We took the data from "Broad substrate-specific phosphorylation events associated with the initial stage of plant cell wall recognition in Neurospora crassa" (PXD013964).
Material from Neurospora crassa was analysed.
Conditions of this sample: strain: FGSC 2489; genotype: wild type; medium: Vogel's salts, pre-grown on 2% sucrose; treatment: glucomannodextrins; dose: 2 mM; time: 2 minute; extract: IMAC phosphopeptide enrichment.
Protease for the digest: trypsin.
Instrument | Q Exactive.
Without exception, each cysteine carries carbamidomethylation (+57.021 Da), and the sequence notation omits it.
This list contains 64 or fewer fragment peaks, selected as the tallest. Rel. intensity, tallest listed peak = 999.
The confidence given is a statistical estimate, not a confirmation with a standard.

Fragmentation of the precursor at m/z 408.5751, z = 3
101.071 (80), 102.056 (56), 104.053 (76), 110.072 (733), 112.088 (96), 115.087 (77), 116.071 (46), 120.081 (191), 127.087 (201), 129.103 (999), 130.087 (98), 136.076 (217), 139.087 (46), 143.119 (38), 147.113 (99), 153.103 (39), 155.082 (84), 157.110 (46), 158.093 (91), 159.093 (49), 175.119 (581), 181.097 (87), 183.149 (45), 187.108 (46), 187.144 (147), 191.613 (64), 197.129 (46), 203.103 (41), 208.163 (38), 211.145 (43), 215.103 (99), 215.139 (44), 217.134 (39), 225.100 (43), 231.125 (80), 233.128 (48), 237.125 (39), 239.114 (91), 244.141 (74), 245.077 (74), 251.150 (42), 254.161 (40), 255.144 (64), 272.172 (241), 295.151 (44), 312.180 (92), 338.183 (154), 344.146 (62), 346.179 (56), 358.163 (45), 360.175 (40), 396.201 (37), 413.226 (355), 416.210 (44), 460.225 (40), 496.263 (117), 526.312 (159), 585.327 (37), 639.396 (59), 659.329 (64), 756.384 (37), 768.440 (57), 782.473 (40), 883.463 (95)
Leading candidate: IKVDELITHR
P(correct): 98%
Chemical formula: C54H94N16O16 | Monoisotopic mass: 1222.7034 Da | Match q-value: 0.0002 | Protein match: S-(hydroxymethyl)glutathione dehydrogenase (NCU06652, Q1K6M8) | Organism: Neurospora crassa | Measured neutral mass: 1222.703 Da | Order taken from the database: I1-V3
Assignments:
101.071 80 ?
102.056 56 E immonium
104.053 76 ?
110.072 733 H immonium
112.088 96 R-17 immonium
115.087 77 ?
116.071 46 ?
120.081 191 ?
127.087 201 ?
129.103 999 ?
130.087 98 ?
136.076 217 ?
139.087 46 ?
143.119 38 ?
147.113 99 ?
153.103 39 ?
155.082 84 ?
157.110 46 y1-18
158.093 91 y1-17
159.093 49 ?
175.119 581 y1
181.097 87 ?
183.149 45 ?
187.108 46 ?
187.144 147 ?
191.613 64 ?
197.129 46 ?
203.103 41 ?
208.163 38 ?
211.145 43 ?
215.103 99 ?
215.139 44 ?
217.134 39 ?
225.100 43 ?
231.125 80 ?
233.128 48 ?
237.125 39 ?
239.114 91 ?
244.141 74 ?
245.077 74 ?
251.150 42 ?
254.161 40 ?
255.144 64 y4-17^2
272.172 241 ?
295.151 44 y2-17
312.180 92 y2
338.183 154 ?
344.146 62 int. VDE
346.179 56 ?
358.163 45 int. DEL
360.175 40 ?
396.201 37 y3-17
413.226 355 y3
416.210 44 ?
460.225 40 ?
496.263 117 ?
526.312 159 y4
585.327 37 b5
639.396 59 y5
659.329 64 ?
756.384 37 ?
768.440 57 y6
782.473 40 ?
883.463 95 y7